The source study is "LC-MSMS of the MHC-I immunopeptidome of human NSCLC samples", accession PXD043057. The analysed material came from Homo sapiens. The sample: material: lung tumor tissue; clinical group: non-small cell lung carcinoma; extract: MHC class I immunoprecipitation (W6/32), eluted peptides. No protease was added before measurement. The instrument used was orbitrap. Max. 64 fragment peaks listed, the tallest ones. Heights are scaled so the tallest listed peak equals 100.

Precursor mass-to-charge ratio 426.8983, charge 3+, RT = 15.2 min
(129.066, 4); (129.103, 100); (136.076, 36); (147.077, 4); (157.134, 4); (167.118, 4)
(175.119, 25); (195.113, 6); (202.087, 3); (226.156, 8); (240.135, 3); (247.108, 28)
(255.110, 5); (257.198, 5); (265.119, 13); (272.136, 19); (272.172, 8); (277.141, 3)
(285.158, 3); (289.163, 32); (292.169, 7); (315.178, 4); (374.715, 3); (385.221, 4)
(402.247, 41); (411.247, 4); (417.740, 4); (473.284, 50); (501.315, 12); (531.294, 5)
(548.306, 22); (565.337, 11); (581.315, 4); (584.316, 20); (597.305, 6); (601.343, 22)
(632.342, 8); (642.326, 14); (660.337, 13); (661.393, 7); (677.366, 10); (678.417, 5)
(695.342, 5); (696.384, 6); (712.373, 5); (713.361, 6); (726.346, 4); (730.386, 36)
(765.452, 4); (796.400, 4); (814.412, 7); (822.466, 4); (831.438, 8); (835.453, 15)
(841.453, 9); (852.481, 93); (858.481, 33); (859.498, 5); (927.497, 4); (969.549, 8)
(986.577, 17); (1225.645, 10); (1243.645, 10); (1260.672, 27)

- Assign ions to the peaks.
  imm. Y	136.076
y1	175.119
internal KK	257.198
a2	265.119
y2-NH3	272.136
y2	289.163
internal YK	292.169
y3-NH3	385.221
y3	402.247
y4	473.284
b4-H2O	531.294
y5-NH3	584.316
y5	601.343
b5-H2O	660.337
y6-H2O	712.373
y6-NH3	713.361
y6	730.386
y7-NH3	841.453
y7	858.481
y8-NH3	969.549
y8	986.577

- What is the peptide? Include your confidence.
  EYKKEQAINR (secure)

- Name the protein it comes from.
  Small integral membrane protein 20 (SMIM20, Q8N5G0), residues 35 to 44.

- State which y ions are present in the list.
  y1, y2, y3, y4, y5, y6, y7 and y8.

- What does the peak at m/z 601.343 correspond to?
  That peak, m/z 601.343, is y5: the last 5 residues (QAINR), charge 1+.